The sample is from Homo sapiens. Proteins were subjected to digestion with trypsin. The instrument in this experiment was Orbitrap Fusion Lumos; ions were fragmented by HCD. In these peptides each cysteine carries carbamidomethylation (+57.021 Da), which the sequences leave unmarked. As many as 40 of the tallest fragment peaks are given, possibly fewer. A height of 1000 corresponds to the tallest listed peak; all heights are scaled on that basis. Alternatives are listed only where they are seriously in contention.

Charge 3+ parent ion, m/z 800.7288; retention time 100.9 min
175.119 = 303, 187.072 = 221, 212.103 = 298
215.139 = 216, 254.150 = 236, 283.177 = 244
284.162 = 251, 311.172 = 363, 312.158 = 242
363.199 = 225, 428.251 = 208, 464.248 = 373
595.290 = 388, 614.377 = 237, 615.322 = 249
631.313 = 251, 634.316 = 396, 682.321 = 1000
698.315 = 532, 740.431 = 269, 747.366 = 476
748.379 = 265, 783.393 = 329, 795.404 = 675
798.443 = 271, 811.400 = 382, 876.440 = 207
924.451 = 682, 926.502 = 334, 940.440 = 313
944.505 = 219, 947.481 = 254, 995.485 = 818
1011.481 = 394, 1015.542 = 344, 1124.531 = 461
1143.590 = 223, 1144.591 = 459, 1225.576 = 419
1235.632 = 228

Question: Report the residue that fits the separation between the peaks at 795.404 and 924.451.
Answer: Peak-to-peak difference 129.047; matches glutamate (E), residue mass 129.043.

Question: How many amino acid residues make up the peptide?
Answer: Its length is 23 residues.

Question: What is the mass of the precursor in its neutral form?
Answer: 2399.165 Da. Working: subtract the proton mass 1.00728 from the m/z, then multiply by 3.

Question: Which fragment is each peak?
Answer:
| m/z | ion |
|---|---|
| 175.119 | y1 |
| 363.199 | y3 |
| 464.248 | y4 |
| 595.290 | y5 |
| 682.321 | y6 |
| 795.404 | y7 |
| 924.451 | y8 |
| 995.485 | y9 |
| 1124.531 | y10 |
| 1225.576 | y11 |
| 876.440 | y17²⁺ |
| 284.162 | b3-CH4SO |
| 631.313 | b6-H2O |
| 187.072 | internal GE |
| 215.139 | internal TL |

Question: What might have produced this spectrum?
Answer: M[Oxidation]TVSTLVLGEGATEAEISMTSTR
Conf.: confident